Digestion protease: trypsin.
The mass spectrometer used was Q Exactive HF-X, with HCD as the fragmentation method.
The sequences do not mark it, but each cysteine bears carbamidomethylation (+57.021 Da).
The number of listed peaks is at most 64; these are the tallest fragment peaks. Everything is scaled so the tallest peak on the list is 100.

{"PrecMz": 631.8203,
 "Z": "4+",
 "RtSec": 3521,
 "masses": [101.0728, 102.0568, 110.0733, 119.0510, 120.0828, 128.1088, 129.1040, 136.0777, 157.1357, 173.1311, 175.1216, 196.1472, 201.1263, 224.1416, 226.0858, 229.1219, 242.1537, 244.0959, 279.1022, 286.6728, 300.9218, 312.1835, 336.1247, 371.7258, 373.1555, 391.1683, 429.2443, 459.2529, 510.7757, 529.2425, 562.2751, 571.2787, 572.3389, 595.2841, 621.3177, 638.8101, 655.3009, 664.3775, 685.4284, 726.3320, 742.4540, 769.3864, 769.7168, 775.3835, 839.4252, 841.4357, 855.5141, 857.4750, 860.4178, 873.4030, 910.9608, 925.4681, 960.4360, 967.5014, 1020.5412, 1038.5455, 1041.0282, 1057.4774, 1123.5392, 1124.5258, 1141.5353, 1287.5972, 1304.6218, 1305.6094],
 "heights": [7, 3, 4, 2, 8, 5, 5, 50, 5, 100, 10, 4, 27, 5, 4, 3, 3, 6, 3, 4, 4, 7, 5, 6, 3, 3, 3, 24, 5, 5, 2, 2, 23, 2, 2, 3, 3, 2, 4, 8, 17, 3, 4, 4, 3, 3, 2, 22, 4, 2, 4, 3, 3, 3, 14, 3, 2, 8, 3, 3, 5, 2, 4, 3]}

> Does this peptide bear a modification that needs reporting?
No modification to report.

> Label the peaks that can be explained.
175.12 is y1+ +R, 312.18 is y2+ +H, 459.25 is y3+ +F, 572.34 is y4+ +I, 286.67 is y4++, 685.43 is y5+ +L, 742.45 is y6+ +G, 371.73 is y6++, 857.48 is y7+ +D, 429.24 is y7++, 1020.54 is y8+ +Y, 510.78 is y8++, 910.96 is y15++, 967.50 is y16++ +L, 1041.03 is y17++ +F, 775.38 is y19+++ +EN, 201.13 is b2+ +TV, 173.13 is a2+, 226.09 is int(EN-H2O), 229.12 is int(VE), 244.10 is int(EN), 279.10 is int(YD), 336.12 is int(YDG), 373.16 is int(ENF-H2O), 391.17 is int(ENF), 102.06 is immonium E, 110.07 is immonium H, 120.08 is immonium F, 136.08 is immonium Y

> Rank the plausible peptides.
TVENFLTHVENGYYDGLIFHR
Est. probability: 0.99
Could also be: none in contention